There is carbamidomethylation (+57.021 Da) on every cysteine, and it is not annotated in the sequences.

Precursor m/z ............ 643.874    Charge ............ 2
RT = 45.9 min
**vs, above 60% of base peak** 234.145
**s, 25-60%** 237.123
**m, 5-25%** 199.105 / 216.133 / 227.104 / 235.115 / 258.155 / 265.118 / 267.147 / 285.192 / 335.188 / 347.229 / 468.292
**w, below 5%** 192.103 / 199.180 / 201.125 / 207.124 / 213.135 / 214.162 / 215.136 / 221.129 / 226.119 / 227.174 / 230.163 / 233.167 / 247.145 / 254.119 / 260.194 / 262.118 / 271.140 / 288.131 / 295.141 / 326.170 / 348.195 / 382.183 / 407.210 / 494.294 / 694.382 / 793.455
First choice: RTPLPEVFLSK [confident]
Modifications: none; Calculated monoisotopic mass: 1285.7394 Da; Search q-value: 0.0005; Order not fixed by the main ion series: R1-T2, P3-L4, P5-E6, S10-K11
What each peak is: int LS = 201.13, y2-18 = 216.13, int PE = 227.10, a2 = 230.16, y2 = 234.15, int VF = 247.15, b2 = 258.16, int PEV = 326.17, y3 = 347.23, b4 = 468.29, y4 = 494.29, b6 = 694.38, b7 = 793.46

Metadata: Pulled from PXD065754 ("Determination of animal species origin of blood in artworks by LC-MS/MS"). Sample details: extract: tryptic peptide digest. Digest: trypsin. Acquisition instrument: timsTOF HT.